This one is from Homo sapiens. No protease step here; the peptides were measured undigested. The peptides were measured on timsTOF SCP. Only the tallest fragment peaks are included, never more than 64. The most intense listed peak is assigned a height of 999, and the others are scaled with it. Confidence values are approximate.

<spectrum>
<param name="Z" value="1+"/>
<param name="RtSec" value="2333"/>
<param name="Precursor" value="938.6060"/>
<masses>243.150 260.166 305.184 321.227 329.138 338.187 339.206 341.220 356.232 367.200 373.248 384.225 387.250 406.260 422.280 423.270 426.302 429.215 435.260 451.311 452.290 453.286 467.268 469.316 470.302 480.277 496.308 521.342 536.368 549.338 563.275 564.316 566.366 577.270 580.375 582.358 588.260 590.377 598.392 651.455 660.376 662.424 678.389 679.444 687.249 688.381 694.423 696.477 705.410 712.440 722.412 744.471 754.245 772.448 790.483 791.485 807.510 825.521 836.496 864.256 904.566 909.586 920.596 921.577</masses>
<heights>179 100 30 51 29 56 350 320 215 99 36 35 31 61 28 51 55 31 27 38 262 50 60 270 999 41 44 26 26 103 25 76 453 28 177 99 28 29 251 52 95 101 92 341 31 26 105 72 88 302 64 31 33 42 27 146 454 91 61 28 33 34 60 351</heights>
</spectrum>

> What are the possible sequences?
  ILNKPLQL, 0.99

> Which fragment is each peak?
internal NK = 243.150; y2 = 260.166; internal PLQ = 339.206; b3 = 341.220; internal LNK = 356.232; y3 = 373.248; b4-18 = 451.311; b4-17 = 452.290; y4-17 = 453.286; b4 = 469.316; y4 = 470.302; b5-17 = 549.338; b5 = 566.366; y5 = 598.392; a6 = 651.455; b6-17 = 662.424; b6 = 679.444; y6 = 712.440; b7-17 = 790.483; b7 = 807.510; y7 = 825.521; precursor-18 = 920.596; precursor-17 = 921.577

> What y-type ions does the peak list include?
y2, y3, y4, y5, y6 and y7.